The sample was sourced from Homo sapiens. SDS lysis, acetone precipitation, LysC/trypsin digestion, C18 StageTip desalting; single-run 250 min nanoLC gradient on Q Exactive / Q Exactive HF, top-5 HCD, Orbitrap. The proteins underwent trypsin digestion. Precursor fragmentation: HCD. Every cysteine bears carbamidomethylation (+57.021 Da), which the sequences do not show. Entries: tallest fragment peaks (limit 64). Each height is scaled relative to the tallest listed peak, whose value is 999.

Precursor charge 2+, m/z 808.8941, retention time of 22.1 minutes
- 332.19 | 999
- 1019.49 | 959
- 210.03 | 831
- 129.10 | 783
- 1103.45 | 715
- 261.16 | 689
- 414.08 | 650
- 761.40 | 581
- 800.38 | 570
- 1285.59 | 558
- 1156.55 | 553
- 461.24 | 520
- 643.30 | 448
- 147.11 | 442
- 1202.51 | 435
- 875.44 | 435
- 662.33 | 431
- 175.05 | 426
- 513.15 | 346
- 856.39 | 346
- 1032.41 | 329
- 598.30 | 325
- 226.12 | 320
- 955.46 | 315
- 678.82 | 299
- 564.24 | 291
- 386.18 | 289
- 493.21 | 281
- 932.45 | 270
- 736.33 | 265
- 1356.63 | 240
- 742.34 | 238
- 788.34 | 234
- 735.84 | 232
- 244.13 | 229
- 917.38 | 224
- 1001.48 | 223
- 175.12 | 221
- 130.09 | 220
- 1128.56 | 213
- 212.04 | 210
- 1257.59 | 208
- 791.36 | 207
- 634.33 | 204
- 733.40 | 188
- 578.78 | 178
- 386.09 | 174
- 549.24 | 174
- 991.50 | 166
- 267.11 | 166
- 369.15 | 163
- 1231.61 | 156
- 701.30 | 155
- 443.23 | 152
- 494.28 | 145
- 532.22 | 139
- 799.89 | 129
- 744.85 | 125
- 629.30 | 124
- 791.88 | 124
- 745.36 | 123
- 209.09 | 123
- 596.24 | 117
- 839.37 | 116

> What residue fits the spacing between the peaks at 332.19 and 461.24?
The distance between the peaks is 129.05, which fits the residue mass of glutamate (E), 129.04.

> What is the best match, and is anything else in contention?
NDRYIVNGSHEANK
Probability: 99%

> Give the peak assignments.
- y1-H2O, 129.10
- y1-NH3, 130.09
- y1, 147.11
- y2-NH3, 244.13
- y2, 261.16
- internal HE, 267.11
- y3, 332.19
- b3-NH3, 369.15
- b3, 386.18
- y4-H2O, 443.23
- y4, 461.24
- b4-NH3, 532.22
- b4, 549.24
- b10++, 578.78
- y5, 598.30
- a5, 634.33
- b11++, 643.30
- b5, 662.33
- b12++, 678.82
- a6, 733.40
- b13++, 735.84
- y7, 742.34
- b6, 761.40
- precursor-H2O++, 799.89
- precursor-NH3++, 800.38
- y8-NH3, 839.37
- y8, 856.39
- b7, 875.44
- b8, 932.45
- y9, 955.46
- a9, 991.50
- b9-H2O, 1001.48
- b9, 1019.49
- a10, 1128.56
- b10, 1156.55
- y11, 1231.61
- a11, 1257.59
- b11, 1285.59
- b12, 1356.63

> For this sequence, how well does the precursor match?
Theory gives m/z 808.8924; the error is then +2.1 ppm.

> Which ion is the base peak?
The peak at m/z 332.19 is assigned to y3, which represents the last 3 residues (ANK), charge 1+.